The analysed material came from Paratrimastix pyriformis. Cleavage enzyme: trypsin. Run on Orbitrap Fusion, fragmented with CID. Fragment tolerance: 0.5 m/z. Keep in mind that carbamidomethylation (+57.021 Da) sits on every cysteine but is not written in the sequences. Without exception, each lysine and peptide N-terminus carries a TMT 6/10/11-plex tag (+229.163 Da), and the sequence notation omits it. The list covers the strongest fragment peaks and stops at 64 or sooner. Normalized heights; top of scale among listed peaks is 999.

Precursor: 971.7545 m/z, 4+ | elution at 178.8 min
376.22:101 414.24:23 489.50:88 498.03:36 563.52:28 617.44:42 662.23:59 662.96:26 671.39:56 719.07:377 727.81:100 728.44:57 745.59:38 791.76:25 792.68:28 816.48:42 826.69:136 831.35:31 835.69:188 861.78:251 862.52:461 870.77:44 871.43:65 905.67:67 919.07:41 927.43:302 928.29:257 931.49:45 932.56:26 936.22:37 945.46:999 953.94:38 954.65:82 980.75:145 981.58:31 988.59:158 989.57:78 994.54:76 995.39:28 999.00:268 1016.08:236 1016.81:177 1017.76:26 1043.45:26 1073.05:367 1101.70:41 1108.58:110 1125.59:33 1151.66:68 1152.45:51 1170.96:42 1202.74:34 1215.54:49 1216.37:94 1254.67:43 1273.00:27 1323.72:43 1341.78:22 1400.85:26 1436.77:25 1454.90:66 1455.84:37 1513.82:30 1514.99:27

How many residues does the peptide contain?
Length: 32 residues.

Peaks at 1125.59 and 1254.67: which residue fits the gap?
The match is glutamate (E): gap 129.08, residue mass 129.04.

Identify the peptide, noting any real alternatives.
AIAMNTYMESIQSALAAPMLDTETLGDAQQLK
Reliability: high

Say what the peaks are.
| m/z | ion |
|---|---|
| 945.46 | y15^2+ |
| 1073.05 | y18^2+ |
| 927.43 | b15^2+ |
| 999.00 | b17^2+ |
| 1016.08 | y17^2+ |
| 835.69 | b13^2+ |
| 988.59 | y7 |
| 980.75 | y16^2+ |
| 1108.58 | b8-NH3 or y19^2+ |
| 376.22 | y1 |
| 727.81 | b11^2+ |
| 489.50 | y2 |
| 994.54 | b7 |
| 1151.66 | y20^2+ |
| 1454.90 | b11 |
| 931.49 | y6 |
| 1323.72 | b10-H2O |
| 1254.67 | b9 |
| 617.44 | y3 |
| 816.48 | y5 |
| 1101.70 | y8 |
| 745.59 | y4 |
| 1455.84 | b11 13C |
| 1202.74 | y9 |
| 1125.59 | b8 |
| 995.39 | b7 13C |
| 932.56 | y6 13C |
| 414.24 | b2 |

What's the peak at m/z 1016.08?
At m/z 1016.08: y17^2+, corresponding to the last 17 residues (AAPMLDTETLGDAQQLK), charge 2+.